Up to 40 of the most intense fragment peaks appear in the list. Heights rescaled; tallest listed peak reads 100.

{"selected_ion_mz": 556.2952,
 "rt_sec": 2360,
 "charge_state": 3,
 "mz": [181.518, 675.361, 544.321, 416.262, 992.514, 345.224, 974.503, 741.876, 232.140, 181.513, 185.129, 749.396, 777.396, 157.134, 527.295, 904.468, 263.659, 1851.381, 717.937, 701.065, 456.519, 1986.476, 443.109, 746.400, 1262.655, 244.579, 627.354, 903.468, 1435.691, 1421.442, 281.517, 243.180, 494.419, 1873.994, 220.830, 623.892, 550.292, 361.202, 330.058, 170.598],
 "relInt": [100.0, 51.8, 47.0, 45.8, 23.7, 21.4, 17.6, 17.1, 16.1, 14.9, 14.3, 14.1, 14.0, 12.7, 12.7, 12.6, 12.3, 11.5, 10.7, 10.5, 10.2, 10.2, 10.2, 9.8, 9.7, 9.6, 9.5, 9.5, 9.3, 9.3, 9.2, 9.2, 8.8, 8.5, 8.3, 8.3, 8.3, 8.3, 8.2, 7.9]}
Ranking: {"IAQEHGLATAMQALGR": "confident, 99%"}
Modifications: none; Molecular formula: C70H119N23O22S; Calculated monoisotopic mass: 1665.8621 Da; Precursor mass error: +1.0 ppm; Share of listed intensity explained: 51%; Cleavages seen: 9 of 15; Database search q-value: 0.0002; From protein: Alpha-type protein kinase domain-containing protein (CHLRE_17g721850v5, A0A2K3CQB5); Location: 20-35; Observed mass: 1665.864 Da; Residues whose order the peaks leave open: Q3-L7, A8-T9, G15-R16
Peak labels: y_2 (232.140) | y_3 (345.224) | y_4 (416.262) | y_5 (544.321) | y_6 (675.361) | y_7 (746.400) | y_14^2 (741.876) | y_15^2 (777.396) | b_2 (185.129) | b_7 (749.396) | b_10 (992.514) | y_5-NH3 (527.295) | b_9-H2O (903.468) | b_10-H2O (974.503) | a_2 (157.134) | precursor-H2O^3 (550.292)

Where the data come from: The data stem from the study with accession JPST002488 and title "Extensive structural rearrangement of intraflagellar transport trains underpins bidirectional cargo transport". The analysed material came from Chlamydomonas reinhardtii. The peptides come from proteins digested with trypsin. Data were collected on Orbitrap Eclipse.